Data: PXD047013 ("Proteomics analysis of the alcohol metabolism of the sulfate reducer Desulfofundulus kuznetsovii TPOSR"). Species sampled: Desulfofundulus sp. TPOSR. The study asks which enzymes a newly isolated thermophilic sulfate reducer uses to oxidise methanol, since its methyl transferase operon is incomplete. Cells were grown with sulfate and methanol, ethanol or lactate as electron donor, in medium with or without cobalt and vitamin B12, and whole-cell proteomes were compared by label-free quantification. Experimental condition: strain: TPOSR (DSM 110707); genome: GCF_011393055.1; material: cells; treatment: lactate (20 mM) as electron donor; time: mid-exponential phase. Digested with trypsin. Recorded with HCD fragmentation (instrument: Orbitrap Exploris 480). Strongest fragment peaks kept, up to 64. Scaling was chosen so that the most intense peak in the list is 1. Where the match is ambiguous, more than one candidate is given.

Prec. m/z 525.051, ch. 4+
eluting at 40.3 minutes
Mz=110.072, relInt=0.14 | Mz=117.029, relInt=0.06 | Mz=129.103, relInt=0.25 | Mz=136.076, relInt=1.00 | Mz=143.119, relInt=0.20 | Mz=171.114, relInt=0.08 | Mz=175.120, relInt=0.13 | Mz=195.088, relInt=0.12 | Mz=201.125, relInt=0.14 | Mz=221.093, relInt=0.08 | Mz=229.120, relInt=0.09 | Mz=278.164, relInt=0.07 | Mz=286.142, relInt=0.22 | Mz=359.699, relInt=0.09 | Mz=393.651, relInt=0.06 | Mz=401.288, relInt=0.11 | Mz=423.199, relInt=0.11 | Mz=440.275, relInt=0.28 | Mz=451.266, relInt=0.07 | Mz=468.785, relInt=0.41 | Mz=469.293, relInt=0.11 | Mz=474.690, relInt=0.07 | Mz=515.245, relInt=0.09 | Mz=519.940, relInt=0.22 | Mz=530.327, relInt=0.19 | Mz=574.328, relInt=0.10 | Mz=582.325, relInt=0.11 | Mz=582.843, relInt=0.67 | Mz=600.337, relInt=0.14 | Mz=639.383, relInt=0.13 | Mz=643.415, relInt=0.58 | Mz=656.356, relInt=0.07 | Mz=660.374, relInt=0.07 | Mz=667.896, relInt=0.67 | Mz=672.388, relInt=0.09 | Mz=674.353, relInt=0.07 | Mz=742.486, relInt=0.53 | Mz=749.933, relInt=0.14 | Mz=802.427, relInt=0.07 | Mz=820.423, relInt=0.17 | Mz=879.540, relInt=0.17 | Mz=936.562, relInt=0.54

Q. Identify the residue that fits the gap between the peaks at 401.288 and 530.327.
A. Between the peaks lies a gap of 129.039, matching glutamate (E), for which the residue mass is 129.043.

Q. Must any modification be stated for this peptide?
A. No, nothing to report.

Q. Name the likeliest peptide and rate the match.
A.
1. LKEQTYGIDIGHVLEIIR 99%

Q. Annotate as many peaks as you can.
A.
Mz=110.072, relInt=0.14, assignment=imm(H) | Mz=117.029, relInt=0.06, assignment=? | Mz=129.103, relInt=0.25, assignment=? | Mz=136.076, relInt=1.00, assignment=imm(Y) | Mz=143.119, relInt=0.20, assignment=int GI-CO | Mz=171.114, relInt=0.08, assignment=int GI | Mz=175.120, relInt=0.13, assignment=y1 | Mz=195.088, relInt=0.12, assignment=int GH | Mz=201.125, relInt=0.14, assignment=int ID-CO | Mz=221.093, relInt=0.08, assignment=int YG | Mz=229.120, relInt=0.09, assignment=int ID | Mz=278.164, relInt=0.07, assignment=? | Mz=286.142, relInt=0.22, assignment=int GID | Mz=359.699, relInt=0.09, assignment=? | Mz=393.651, relInt=0.06, assignment=? | Mz=401.288, relInt=0.11, assignment=y3 | Mz=423.199, relInt=0.11, assignment=int DIGH | Mz=440.275, relInt=0.28, assignment=y7 2+ | Mz=451.266, relInt=0.07, assignment=? | Mz=468.785, relInt=0.41, assignment=y8 2+ | Mz=469.293, relInt=0.11, assignment=? | Mz=474.690, relInt=0.07, assignment=? | Mz=515.245, relInt=0.09, assignment=? | Mz=519.940, relInt=0.22, assignment=? | Mz=530.327, relInt=0.19, assignment=y4 | Mz=574.328, relInt=0.10, assignment=y10-NH3 2+ | Mz=582.325, relInt=0.11, assignment=b5-H2O | Mz=582.843, relInt=0.67, assignment=y10 2+ | Mz=600.337, relInt=0.14, assignment=b5 | Mz=639.383, relInt=0.13, assignment=y11 2+ | Mz=643.415, relInt=0.58, assignment=y5 | Mz=656.356, relInt=0.07, assignment=? | Mz=660.374, relInt=0.07, assignment=? | Mz=667.896, relInt=0.67, assignment=y12 2+ | Mz=672.388, relInt=0.09, assignment=? | Mz=674.353, relInt=0.07, assignment=? | Mz=742.486, relInt=0.53, assignment=y6 | Mz=749.933, relInt=0.14, assignment=? | Mz=802.427, relInt=0.07, assignment=? | Mz=820.423, relInt=0.17, assignment=b7 | Mz=879.540, relInt=0.17, assignment=y7 | Mz=936.562, relInt=0.54, assignment=y8

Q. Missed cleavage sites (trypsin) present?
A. The peptide has 1, after K2.

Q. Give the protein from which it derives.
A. CheW protein (SAMN02745219_02755, A0A1M6K151, Desulfofundulus thermosubterraneus), residues 16 to 33.